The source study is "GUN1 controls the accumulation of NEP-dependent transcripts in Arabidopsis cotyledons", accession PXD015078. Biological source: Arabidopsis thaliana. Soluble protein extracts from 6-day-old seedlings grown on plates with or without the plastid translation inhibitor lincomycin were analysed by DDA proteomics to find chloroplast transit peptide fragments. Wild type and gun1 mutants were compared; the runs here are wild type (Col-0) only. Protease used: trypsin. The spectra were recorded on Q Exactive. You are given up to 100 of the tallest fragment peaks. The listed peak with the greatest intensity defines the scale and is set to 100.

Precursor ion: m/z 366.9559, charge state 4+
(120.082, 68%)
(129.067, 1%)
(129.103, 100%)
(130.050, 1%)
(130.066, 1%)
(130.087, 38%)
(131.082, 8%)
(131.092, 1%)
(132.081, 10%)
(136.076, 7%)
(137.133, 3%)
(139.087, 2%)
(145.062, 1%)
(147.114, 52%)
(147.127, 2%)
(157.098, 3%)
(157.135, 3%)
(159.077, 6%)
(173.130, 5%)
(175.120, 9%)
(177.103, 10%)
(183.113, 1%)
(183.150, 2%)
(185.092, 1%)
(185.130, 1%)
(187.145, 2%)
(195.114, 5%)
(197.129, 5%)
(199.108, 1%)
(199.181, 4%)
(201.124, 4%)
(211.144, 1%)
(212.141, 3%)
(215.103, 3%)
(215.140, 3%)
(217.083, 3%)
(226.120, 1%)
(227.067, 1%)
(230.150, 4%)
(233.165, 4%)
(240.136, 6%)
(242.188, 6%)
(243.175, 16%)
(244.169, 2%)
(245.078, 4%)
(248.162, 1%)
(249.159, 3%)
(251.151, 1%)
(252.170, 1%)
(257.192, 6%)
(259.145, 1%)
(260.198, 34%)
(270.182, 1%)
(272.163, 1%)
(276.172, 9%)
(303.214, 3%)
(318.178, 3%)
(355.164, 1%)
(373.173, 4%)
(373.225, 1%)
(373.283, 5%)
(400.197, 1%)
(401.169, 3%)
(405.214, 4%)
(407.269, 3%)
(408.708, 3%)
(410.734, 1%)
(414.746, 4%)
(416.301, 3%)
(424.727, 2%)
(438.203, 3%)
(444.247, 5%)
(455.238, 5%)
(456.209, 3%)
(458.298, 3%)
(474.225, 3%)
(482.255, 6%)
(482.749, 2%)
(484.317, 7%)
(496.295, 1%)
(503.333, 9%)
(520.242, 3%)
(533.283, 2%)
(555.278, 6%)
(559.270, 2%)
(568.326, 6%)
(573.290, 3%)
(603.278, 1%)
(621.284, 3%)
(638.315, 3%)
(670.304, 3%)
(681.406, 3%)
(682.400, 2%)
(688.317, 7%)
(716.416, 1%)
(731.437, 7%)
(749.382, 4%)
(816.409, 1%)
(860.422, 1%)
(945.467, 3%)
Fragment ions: y_1 +K 147.11; y_2 +L 260.20; y_3 +I 373.28; y_3++ 187.15; y_6 +VDE 716.42; b_2 +FK 276.17; b_3 +E 405.21; b_4 +D 520.24; b_5 +T 621.28; b_6 +K 749.38; b_7++ +V 424.73; y_1-H2O 129.10; y_1-NH3 130.09; y_2-H2O 242.19; y_2-NH3 243.18; y_4-H2O 484.32; b_2-NH3 259.15; b_5-H2O 603.28; b_8-H2O 945.47; TK-H2O internal 212.14; VD internal 215.10; DT internal 217.08; ED-H2O internal 227.07; TK internal 230.15; ED internal 245.08; KED-H2O internal 355.16; KED internal 373.17; DTKV internal 444.25; imm. F 120.08; y_1-NH3 M+1 131.09
Call: FKEDTKVDEILK
Posterior probability: 99%
Runners-up: none in contention
PTMs: none | Molecular formula: C66H109N15O22 | Calculated monoisotopic mass: 1463.7872 Da | Explained intensity: 62% | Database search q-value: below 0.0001 | Species: Arabidopsis thaliana | Measured neutral mass: 1463.794 Da | Residues the ladder does not order: F1-K2, D8-E9